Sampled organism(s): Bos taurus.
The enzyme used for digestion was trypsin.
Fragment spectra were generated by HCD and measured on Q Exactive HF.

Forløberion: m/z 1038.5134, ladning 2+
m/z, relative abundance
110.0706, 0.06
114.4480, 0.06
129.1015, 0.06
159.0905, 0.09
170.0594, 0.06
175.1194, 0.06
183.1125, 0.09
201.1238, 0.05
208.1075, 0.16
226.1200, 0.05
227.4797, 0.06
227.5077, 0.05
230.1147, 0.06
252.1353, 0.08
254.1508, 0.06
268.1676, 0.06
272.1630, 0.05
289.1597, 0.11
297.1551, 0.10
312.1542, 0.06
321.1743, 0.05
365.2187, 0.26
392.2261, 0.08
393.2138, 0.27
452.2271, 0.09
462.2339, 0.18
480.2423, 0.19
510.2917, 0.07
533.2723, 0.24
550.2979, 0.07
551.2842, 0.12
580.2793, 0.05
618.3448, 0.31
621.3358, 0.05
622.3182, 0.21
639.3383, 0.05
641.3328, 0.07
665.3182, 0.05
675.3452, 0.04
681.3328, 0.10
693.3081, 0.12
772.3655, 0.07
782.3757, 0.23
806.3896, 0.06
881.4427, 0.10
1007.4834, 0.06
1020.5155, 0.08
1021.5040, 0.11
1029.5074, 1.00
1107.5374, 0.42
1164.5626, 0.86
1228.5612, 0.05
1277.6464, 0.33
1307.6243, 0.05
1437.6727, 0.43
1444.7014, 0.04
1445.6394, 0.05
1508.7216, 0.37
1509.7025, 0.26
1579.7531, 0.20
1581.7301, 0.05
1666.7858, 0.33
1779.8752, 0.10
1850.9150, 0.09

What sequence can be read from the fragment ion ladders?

The neutral mass of the precursor (m/z 1038.5134, 2+) is 2075.012 Da.

For the y series, read from the C-terminus and start from water plus a proton (19.018):
y1 175.1194: +156.1016 = R
y? 289.1597: +114.0403 = perhaps N, or G + G
y? 452.2271: +163.0674 = Y
y? 580.2793: +128.0522 = Q
y? 681.3328: +101.0535 = T
y? 782.3757: +101.0429 = T
y? 881.4427: +99.0670 = V
y? 1107.5374: +226.0947 = a mass that would fit E + P
y? 1164.5626: +57.0252 = G
y? 1277.6464: +113.0838 = L/I
y? 1437.6727: +160.0263 = C(+57.02)
y? 1508.7216: +71.0489 = A
y? 1579.7531: +71.0315 = A
y? 1666.7858: +87.0327 = S
y? 1779.8752: +113.0894 = L/I
y? 1850.9150: +71.0398 = A
Subtract the last y ion from the whole peptide (MH+): 225.10 = a mass that would fit P + Q

The b series goes from the N-terminus, and its starting value is a proton (1.007):
b2 226.1200: +225.1127 = a mass that would fit P + Q
b3 297.1551: +71.0351 = A
b? 639.3383: +342.1832 = a mass that would fit R + W

Reading, N- to C-terminus: [225.1127]ALSAAC(cam)LG[226.0947]VTTQY[114.0403]R (unresolved stretches are given as masses). I and L are not distinguished.

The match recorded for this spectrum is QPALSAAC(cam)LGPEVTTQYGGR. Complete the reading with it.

225.1127 Da is QP, whose residues add up to 225.111.
226.0947 Da is PE, whose residues add up to 226.095.
114.0403 Da is GG, whose residues add up to 114.043.
Calculated mass 2075.011 Da; observed 2075.012 Da.

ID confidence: almost certain
Marked peaks:
175.1194: y1
208.1075: b2-H2O
226.1200: b2
230.1147: TQ internal
268.1676: LGP internal
289.1597: y3
297.1551: b3
392.2261: b4-H2O
393.2138: b4-NH3
452.2271: y4
480.2423: b5-NH3
550.2979: b6-H2O
551.2842: b6-NH3
580.2793: y5
621.3358: b7-H2O
622.3182: b7-NH3
639.3383: b7
681.3328: y6
782.3757: y7
881.4427: y8
1029.5074: precursor-H2O++
1107.5374: y10
1164.5626: y11
1277.6464: y12
1437.6727: y13
1508.7216: y14
1579.7531: y15
1666.7858: y16
1779.8752: y17
1850.9150: y18
Further peaks fit a co-eluting peptide: VTEWQQTYTYDSGIHSGANTC(cam)VPSLSSK (3+), giving b2 201.1238, y3 321.1743, y6 618.3448, b6 772.3655, y13 1307.6243